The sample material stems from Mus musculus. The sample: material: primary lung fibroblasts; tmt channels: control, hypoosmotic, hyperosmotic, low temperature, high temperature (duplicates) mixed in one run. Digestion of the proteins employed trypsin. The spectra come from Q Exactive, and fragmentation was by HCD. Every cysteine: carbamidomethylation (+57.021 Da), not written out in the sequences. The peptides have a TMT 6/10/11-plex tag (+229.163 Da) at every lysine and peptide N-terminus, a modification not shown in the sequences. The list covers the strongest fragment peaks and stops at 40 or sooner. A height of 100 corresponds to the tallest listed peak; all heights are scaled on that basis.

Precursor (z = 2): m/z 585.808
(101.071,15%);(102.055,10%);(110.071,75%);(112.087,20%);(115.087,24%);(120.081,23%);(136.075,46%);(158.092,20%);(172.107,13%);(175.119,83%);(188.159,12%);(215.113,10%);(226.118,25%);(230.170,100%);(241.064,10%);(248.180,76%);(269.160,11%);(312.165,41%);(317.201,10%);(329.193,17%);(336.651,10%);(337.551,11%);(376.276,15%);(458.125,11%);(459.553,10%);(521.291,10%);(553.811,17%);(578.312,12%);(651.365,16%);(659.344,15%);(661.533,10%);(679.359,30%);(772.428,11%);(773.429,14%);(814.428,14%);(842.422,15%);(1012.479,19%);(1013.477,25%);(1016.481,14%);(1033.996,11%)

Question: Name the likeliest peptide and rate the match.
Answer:
1. SGFGTYPGR: 0.99

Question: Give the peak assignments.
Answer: y1 at 175.119; y3 at 329.193; b1 at 317.201; b3 at 521.291; b4 at 578.312; b5 at 679.359; b6 at 842.422; y1-17 at 158.092; y2-17 at 215.113; y3-17 at 312.165; a5 at 651.365; a6 at 814.428; imm(R-17) at 112.087; imm(F) at 120.081; imm(Y) at 136.075; cleaved tag at 230.170

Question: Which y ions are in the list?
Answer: y1 and y3.